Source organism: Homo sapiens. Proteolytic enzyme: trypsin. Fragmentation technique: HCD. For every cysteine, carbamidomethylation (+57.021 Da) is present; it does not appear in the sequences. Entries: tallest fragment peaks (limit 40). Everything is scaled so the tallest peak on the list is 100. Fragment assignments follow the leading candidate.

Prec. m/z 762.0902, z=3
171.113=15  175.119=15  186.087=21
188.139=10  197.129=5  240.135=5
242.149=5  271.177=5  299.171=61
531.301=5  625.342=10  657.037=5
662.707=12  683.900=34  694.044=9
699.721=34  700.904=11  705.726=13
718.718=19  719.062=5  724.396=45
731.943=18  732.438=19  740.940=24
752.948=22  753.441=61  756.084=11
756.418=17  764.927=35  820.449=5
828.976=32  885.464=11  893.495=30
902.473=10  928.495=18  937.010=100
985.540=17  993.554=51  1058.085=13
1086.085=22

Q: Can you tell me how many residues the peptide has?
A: 19 residues long.

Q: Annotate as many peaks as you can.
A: {"y1+": 175.119, "y4+": 531.301, "y7+": 902.473, "y12++": 764.927, "y13++": 828.976, "y14++": 893.495, "y15++": 937.010, "y16++": 993.554, "y16+++": 662.707, "y18++": 1086.085, "y18+++": 724.396, "b2+": 171.113, "b3+": 299.171, "b8+": 885.464, "y15-NH3++": 928.495, "a3+": 271.177, "parent-H2O+++": 756.084, "int(GQ)": 186.087, "int(QL)": 242.149, "parent-H2O+++ 13C": 756.418}

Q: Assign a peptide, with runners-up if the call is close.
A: IGQLSEKEIQKKIEEERAR
Est. probability: 0.99
Next best: -